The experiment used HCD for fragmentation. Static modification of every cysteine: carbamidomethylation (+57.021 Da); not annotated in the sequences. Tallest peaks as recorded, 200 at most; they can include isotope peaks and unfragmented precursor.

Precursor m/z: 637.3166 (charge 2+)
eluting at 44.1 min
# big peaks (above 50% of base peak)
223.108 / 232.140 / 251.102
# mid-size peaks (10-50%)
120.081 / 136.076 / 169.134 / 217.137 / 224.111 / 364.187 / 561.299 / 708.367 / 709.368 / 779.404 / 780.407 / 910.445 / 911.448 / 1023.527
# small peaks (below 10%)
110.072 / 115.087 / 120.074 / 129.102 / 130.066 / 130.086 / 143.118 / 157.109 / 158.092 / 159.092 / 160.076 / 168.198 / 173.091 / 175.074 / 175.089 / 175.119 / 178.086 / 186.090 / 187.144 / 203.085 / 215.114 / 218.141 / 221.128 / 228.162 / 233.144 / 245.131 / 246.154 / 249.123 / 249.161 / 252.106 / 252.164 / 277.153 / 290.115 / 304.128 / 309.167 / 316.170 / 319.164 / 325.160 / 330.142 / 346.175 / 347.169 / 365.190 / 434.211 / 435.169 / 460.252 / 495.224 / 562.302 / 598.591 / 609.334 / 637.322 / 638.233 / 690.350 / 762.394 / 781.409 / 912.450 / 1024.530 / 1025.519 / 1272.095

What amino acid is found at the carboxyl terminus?
Arginine, written R.

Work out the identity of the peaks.
  175.119 y1
  232.140 y2
  347.169 y3
  460.252 y4
  561.299 y5
  708.367 y6
  779.404 y7
  910.445 y8
  1023.527 y9
  251.102 b2
  364.187 b3
  495.224 b4
  157.109 y1-H2O
  158.092 y1-NH3
  215.114 y2-NH3
  330.142 y3-NH3
  690.350 y6-H2O
  346.175 b3-H2O
  223.108 a2
  175.089 int(MA-CO)
  203.085 int(MA)
  217.137 int(IM-CO)
  221.128 int(FT-CO)
  245.131 int(IM)
  249.123 int(FT)
  249.161 int(YI-CO)
  277.153 int(YI)
  316.170 int(IMA)
  120.081 F immonium
  136.076 Y immonium
  218.141 int(IM-CO) 13C
  224.111 a2 13C
  233.144 y2 13C
  252.106 b2 13C
  365.190 b3 13C
  562.302 y5 13C
  709.368 y6 13C
  780.407 y7 13C
  781.409 y7 13C2
  911.448 y8 13C
  912.450 y8 13C2
  1024.530 y9 13C

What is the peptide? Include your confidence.
SYIMAFTLDGR
Confidence: firm, 99%
Alternatives: nothing close

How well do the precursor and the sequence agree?
Against the calculated m/z of 637.3159, the error is +1.1 ppm.

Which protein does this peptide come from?
Soluble calcium-activated nucleotidase 1 (CANT1, Q8WVQ1), residues 372 to 382.

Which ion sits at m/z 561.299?
The identity of the m/z 561.299 peak is y5: the last 5 residues (TLDGR), charge 1+.

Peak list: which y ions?
y1, y2, y3, y4, y5, y6, y7, y8 and y9.